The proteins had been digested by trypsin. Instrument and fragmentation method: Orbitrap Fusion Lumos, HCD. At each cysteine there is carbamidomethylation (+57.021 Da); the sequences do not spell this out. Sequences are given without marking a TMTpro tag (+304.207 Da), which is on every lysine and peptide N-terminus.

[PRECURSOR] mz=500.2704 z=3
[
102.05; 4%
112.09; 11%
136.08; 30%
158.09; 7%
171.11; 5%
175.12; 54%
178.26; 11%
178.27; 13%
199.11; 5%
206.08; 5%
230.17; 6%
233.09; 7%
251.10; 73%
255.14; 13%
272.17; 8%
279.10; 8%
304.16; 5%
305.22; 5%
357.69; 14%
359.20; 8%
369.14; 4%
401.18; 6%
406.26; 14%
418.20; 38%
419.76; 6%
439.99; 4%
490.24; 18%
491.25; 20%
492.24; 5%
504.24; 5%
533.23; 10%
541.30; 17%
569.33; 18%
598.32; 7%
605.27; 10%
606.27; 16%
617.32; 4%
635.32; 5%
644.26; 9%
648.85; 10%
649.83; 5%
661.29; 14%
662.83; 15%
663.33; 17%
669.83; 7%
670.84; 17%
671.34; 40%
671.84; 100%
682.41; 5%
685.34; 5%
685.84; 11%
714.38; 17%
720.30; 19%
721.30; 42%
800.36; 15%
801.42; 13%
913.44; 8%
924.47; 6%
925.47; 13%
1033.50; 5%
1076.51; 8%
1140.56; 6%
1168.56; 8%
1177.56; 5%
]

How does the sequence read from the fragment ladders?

Precursor m/z = 500.2704, charge = 3+, neutral mass = 1497.789 Da.

y ladder (C-terminus first), start = water + proton (19.018):
y1 175.12: +156.10 = R
y2 304.16: +129.04 = E
y3 418.20: +114.04 = N
y4 533.23: +115.03 = D
y5 661.29: +128.06 = Q
Subtract the last y ion from the whole peptide (MH+): 837.51 = a gap (residues unknown)

Stepping through the b ions from the N-terminus, beginning from a proton (1.007):
b1 406.26: +405.25 = T with the terminal +304.21
b2 569.33: +163.07 = Y
b3 682.41: +113.08 = L/I

Between the cleavages of b 682.41 and y 661.29, by the precursor mass: 156.10 = R

Assigned peptide TYIRQDNER, theoretical mass 1497.786 Da. The steps do not tell L from I, so the letters chosen there are not shown by the ladders.

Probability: 99%
Interpreted peaks: 175.12 (y(1)) | 304.16 (y(2)) | 418.20 (y(3)) | 533.23 (y(4)) | 661.29 (y(5)) | 406.26 (b(1)) | 569.33 (b(2)) | 682.41 (b(3)) | 419.76 (b(4)++) | 541.30 (b(6)++) | 598.32 (b(7)++) | 158.09 (y(1)-NH3) | 401.18 (y(3)-NH3) | 644.26 (y(5)-NH3) | 800.36 (y(6)-NH3) | 913.44 (y(7)-NH3) | 1076.51 (y(8)-NH3) | 102.05 (Imm-E) | 112.09 (Imm-R-NH3) | 136.08 (Imm-Y) | 305.22 (intact tag)